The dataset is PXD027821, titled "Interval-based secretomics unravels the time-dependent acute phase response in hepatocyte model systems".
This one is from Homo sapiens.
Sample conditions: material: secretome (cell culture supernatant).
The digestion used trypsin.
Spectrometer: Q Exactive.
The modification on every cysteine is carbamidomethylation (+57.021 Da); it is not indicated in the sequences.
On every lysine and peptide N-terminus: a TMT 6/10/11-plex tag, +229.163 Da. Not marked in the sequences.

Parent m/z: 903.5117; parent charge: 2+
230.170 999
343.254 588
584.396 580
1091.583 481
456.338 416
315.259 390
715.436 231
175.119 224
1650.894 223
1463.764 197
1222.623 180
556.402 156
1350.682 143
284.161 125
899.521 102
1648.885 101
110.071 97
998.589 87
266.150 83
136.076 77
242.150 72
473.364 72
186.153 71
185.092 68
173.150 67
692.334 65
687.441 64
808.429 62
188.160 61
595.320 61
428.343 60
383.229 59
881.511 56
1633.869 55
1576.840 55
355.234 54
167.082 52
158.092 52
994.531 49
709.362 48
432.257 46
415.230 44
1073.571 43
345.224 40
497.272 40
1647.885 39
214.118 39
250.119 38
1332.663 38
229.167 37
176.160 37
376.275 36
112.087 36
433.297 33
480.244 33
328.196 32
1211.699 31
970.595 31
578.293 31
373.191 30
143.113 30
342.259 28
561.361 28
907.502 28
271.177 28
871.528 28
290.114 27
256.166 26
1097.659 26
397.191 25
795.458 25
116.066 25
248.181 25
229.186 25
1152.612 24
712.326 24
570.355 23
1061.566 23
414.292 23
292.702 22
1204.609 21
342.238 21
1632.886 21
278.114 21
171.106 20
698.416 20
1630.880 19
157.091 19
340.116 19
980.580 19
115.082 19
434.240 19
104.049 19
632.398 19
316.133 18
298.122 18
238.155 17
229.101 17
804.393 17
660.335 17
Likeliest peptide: LLQMPSVVNYSGLR [high]
Mods: only the fixed ones; Chemical formula: C78[13C]4H137N20[15N]O22S; Monoisotopic mass: 1805.0072 Da; Bonds covered: 12 of 13; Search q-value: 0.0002; From protein: Inverted formin-2 (INF2, Q27J81)
Peak labels: [(112.087, "imm. R-NH3"), (136.076, "imm. Y"), (158.092, "y1-NH3"), (167.082, "internal PS-H2O"), (175.119, "y1"), (185.092, "internal PS"), (214.118, "internal VN"), (229.101, "internal MP"), (230.170, "intact tag"), (242.150, "internal LQ"), (250.119, "internal NY-CO"), (266.150, "internal PSV-H2O"), (271.177, "y2-NH3"), (278.114, "internal NY"), (284.161, "internal PSV"), (298.122, "internal MPS-H2O"), (315.259, "a1"), (316.133, "internal MPS"), (328.196, "y3-NH3"), (343.254, "b1"), (345.224, "y3"), (373.191, "internal LQM"), (383.229, "internal PSVV"), (415.230, "y4-NH3"), (428.343, "a2"), (432.257, "y4"), (456.338, "b2"), (497.272, "internal PSVVN"), (556.402, "a3"), (578.293, "y5-NH3"), (584.396, "b3"), (595.320, "y5"), (660.335, "internal PSVVNY"), (687.441, "a4"), (692.334, "y6-NH3"), (698.416, "b4-NH3"), (709.362, "y6"), (715.436, "b4"), (795.458, "b5-NH3"), (808.429, "y7"), (871.528, "a6"), (881.511, "b6-H2O"), (899.521, "b6"), (907.502, "y8"), (970.595, "a7"), (980.580, "b7-H2O"), (994.531, "y9"), (998.589, "b7"), (1073.571, "y10-H2O"), (1091.583, "y10"), (1097.659, "b8"), (1204.609, "y11-H2O"), (1211.699, "b9"), (1222.623, "y11"), (1332.663, "y12-H2O"), (1350.682, "y12"), (1463.764, "y13")]